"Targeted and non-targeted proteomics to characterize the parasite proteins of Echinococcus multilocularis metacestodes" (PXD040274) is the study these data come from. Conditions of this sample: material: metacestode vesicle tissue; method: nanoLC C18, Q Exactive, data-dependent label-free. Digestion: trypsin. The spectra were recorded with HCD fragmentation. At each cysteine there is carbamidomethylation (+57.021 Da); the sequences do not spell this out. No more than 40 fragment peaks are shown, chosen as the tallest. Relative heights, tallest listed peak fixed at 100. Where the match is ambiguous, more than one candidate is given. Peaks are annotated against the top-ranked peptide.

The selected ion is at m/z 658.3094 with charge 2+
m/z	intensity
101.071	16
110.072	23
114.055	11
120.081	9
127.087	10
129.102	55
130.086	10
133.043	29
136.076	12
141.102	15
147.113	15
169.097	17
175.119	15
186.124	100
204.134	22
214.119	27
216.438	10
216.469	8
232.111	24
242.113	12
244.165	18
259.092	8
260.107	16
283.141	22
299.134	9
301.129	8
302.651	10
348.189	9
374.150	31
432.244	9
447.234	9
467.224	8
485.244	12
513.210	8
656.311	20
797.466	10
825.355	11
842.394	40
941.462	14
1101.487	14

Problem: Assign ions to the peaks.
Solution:
y2-H2O+ 186.124
y1-H2O+ 129.102
a2+ 214.119
y2+ 204.134
imm(Q) 101.071
y1+ 147.113
b2+ 242.113
b1+ 114.055
y1-NH3+ 130.086
b3+ 299.134
y4+ 432.244

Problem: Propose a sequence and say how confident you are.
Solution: [+42.0106]-AQGEVNQDEVGK, 0.90
Probable second peptide in the scan: NVCVWGNHSNK, 2+, precursor 657.80. Ions: y3+ 348.189, b3+ 374.150, y4+ 485.244, y6+ 656.311, y7+ 842.394, y8+ 941.462, y9+ 1101.487